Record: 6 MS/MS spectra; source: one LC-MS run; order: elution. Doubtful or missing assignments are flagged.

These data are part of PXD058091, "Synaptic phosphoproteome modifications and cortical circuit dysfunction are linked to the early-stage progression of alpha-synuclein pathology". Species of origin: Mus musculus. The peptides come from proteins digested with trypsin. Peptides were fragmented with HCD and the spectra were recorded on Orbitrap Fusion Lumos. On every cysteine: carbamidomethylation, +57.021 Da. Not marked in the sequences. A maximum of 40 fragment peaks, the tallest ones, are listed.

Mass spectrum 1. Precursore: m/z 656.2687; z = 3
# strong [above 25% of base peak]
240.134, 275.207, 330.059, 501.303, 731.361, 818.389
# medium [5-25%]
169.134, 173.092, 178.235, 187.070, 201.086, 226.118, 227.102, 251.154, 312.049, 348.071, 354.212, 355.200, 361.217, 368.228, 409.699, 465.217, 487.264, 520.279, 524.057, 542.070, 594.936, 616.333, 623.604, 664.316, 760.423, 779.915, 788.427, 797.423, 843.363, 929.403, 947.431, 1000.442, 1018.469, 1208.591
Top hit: no reliable match

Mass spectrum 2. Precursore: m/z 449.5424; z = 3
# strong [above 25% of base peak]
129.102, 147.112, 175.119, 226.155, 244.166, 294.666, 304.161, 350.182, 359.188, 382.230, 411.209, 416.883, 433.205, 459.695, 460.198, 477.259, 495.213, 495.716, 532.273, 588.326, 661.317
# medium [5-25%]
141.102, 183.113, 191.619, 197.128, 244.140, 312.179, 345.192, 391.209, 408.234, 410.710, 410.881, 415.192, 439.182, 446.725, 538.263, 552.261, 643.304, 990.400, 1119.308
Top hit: RSFS(ph)KEVEER (0.99)
PTMs: phosphorylation on S4 | Elemental formula: C53H88N17O22P | Calculated monoisotopic mass: 1345.6027 Da | Precursor mass error: +1.9 ppm | Intensity explained: 41% | Cleavages seen: 7 of 9
Interpreted peaks: 175.119 is y1+, 244.140 is b2+, 294.666 is b5-H3PO4++, 304.161 is y2+, 359.188 is b6-H3PO4++, 391.209 is b3+, 415.192 is y3-H2O+, 416.883 is prec-H3PO4+++, 433.205 is y3+, 532.273 is y4+, 588.326 is b5-H3PO4+, 643.304 is y5-H2O+, 661.317 is y5+

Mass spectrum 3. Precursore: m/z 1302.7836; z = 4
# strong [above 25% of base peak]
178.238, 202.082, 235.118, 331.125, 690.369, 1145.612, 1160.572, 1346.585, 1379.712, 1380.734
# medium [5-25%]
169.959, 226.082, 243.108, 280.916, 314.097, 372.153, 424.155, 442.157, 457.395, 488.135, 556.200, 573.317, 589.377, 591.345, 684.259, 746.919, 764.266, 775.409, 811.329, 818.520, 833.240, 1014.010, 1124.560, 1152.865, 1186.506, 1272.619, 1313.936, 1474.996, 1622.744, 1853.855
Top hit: none found

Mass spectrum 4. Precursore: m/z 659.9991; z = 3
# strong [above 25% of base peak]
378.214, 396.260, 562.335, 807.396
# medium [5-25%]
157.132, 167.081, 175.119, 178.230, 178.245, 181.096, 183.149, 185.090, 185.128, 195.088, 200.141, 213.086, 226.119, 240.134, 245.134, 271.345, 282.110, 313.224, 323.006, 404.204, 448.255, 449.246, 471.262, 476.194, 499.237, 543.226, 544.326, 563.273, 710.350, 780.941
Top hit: unidentified

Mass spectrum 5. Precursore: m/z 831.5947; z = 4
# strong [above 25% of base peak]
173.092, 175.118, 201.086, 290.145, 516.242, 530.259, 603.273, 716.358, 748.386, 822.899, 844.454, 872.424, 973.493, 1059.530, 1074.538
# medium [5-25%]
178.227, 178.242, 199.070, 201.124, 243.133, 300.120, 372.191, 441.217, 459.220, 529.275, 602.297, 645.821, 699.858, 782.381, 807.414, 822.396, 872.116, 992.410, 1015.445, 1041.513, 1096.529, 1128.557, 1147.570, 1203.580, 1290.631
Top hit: unassigned

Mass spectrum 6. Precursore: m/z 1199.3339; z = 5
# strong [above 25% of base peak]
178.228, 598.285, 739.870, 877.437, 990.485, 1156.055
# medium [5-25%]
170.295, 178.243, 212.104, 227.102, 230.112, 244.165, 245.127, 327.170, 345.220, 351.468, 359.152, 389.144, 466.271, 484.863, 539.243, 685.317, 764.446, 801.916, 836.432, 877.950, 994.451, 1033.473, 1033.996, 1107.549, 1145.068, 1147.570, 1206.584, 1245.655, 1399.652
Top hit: no peptide assigned